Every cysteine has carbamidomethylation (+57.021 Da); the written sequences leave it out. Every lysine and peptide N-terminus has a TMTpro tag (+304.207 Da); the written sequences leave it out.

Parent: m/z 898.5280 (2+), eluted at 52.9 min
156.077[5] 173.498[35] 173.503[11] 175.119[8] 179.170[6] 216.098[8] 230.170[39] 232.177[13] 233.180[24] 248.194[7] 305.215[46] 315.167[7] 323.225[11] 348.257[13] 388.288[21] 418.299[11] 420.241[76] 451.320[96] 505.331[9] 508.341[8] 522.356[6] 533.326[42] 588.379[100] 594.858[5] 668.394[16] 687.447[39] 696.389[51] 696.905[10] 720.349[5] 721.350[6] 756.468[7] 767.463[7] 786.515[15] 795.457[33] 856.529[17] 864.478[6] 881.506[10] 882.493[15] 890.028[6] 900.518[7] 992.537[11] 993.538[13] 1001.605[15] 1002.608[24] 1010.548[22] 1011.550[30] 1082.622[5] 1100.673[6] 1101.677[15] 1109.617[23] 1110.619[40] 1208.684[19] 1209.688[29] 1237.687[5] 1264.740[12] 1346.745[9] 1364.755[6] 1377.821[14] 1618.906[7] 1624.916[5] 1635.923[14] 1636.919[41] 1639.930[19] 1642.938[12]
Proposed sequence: DLYVSQVVHK (99%)
Modified residues: only the fixed ones | Chemical formula: C70[13C]14H136N16[15N]4O22 | Monoisotopic mass: 1795.0489 Da | Error: -4.2 ppm | Backbone bonds with an ion: 9 of 9 | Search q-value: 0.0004 | Order taken from the database: none
Fragment annotation: 216.10 int SQ, 305.22 intact tag, 315.17 int VSQ, 420.24 b(1), 451.32 y(1), 505.33 a(2), 533.33 b(2), 588.38 y(2), 668.39 a(3), 687.45 y(3), 696.39 b(3), 767.46 a(4), 786.52 y(4), 795.46 b(4), 864.48 b(5)-18, 882.49 b(5), 992.54 b(6)-18, 993.54 b(6)-18 M+1, 1001.61 y(6), 1010.55 b(6), 1100.67 y(7), 1109.62 b(7), 1208.68 b(8)

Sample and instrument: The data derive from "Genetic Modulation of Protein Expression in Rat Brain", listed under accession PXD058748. Taxon: Rattus norvegicus. Sample details: material: whole brain. The proteins had been digested by trypsin. Fragmentation by HCD; spectra measured on Orbitrap Fusion.